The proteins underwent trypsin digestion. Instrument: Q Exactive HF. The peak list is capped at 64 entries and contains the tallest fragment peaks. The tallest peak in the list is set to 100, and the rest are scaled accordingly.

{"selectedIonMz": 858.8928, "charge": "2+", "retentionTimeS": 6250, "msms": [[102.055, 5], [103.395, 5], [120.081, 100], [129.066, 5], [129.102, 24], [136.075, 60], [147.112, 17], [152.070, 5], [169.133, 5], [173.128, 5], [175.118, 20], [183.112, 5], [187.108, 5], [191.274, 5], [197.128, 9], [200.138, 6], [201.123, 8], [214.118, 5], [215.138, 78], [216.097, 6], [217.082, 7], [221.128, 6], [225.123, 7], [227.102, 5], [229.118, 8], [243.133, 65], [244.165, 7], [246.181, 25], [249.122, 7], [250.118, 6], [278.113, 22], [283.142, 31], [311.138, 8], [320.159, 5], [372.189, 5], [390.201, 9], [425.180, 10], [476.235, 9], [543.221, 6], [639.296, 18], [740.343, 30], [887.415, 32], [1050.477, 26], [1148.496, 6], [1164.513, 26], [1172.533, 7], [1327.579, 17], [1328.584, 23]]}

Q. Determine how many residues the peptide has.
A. A total of 13 residues.

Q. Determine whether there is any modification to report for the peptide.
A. Negative.

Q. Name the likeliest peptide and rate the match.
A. ELFYNYFTYDDVK
Confidence in the match: very high, 99%
Alternatives: nothing close

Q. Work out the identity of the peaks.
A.
- 102.055: a1
- 120.081: imm F
- 129.102: y1-18
- 136.075: imm Y
- 147.112: y1
- 215.138: a2
- 221.128: internal-FT-28
- 225.123: b2-18
- 243.133: b2
- 246.181: y2
- 249.122: internal-FT
- 250.118: internal-YN-28
- 278.113: internal-YN
- 283.142: internal-FY-28
- 311.138: internal-FY
- 372.189: b3-18
- 390.201: b3
- 425.180: internal-FYN
- 476.235: y4
- 639.296: y5
- 740.343: y6
- 887.415: y7
- 1050.477: y8
- 1164.513: y9
- 1327.579: y10
- 1328.584: y10 M+1

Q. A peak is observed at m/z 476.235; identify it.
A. The ion y4 gives the peak at m/z 476.235; it corresponds to the last 4 residues (DDVK), charge 1+.

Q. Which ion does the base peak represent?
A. The annotation at m/z 120.081 is imm F, which stands for the immonium ion of phenylalanine.